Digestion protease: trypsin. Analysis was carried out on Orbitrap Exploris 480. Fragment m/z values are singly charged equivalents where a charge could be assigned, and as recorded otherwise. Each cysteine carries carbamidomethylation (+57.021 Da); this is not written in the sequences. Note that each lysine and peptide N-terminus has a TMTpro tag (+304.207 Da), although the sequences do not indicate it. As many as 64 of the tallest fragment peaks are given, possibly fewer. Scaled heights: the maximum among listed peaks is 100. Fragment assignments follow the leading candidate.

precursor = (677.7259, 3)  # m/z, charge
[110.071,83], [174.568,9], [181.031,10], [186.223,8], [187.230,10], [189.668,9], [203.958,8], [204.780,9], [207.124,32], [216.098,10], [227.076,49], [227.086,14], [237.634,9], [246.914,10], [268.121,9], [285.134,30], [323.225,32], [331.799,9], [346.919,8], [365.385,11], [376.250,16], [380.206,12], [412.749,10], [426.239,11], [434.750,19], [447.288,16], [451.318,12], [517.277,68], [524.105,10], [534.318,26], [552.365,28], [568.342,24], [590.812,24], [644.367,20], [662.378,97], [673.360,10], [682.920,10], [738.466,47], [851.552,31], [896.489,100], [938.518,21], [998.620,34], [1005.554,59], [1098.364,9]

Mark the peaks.
110.071 imm H, 216.098 int(SQ), 285.134 int(HF), 376.250 b1, 447.288 b2, 451.318 y1, 517.277 b7^2, 534.318 b3, 552.365 y2, 568.342 y7^2, 590.812 b8^2, 644.367 b4-H2O, 662.378 b4, 738.466 y4, 851.552 y5, 896.489 b6, 998.620 y6

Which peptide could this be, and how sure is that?
- AASQPHHFLSVTK (prob. 0.99)